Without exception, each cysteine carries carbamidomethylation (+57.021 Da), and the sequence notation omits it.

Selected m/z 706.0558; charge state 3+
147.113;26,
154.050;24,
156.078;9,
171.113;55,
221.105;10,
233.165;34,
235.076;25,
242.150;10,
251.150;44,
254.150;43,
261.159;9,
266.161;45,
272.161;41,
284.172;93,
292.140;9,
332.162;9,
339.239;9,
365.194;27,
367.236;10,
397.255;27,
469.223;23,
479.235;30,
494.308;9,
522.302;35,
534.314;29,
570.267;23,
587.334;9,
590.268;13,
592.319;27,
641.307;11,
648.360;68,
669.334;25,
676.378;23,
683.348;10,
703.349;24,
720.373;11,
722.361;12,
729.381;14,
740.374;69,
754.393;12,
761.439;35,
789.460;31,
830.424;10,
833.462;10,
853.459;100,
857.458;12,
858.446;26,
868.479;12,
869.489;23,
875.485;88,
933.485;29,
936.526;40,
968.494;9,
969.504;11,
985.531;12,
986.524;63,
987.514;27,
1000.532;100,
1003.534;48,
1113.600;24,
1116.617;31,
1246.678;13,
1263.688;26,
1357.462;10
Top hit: VATIHM(+15.99)AIFIQNINHLHK 0.99
Modified residues: oxidation on M6 | Chemical formula: C96H154N28O24S | Theoretical neutral mass: 2115.1411 Da | Precursor error: +2.1 ppm | Explained intensity: 78% | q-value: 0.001 | From protein: GTP pyrophosphokinase (relA, O54408) | Protein positions: 698-715 | Taxon: Bacillus subtilis
What each peak is:
147.11 y1
171.11 b2
233.17 internal IF-CO
242.15 internal IQ
251.15 internal IH
254.15 b3-H2O
261.16 internal IF
266.16 y2-H2O
272.16 b3
284.17 y2
332.16 internal M(+15.99)AI
365.19 internal INH
367.24 b4-H2O
397.26 y3
469.22 internal IHM(+15.99)A
479.24 internal M(+15.99)AIF
494.31 a5
522.30 b5
534.31 y4
648.36 y5
669.33 b6
676.38 b7-CH4SO
722.36 b7-H2O
740.37 b7
761.44 y6
789.46 b8-CH4SO
853.46 b8
858.45 y7-NH3
875.49 y7
936.53 b9-CH4SO
985.53 b17²⁺
986.52 y8-NH3
1000.53 b9
1003.53 y8
1113.60 b10
1116.62 y9
1246.68 y10-NH3
1263.69 y10

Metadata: Proteolysis was carried out with trypsin. How were the ions fragmented? By HCD.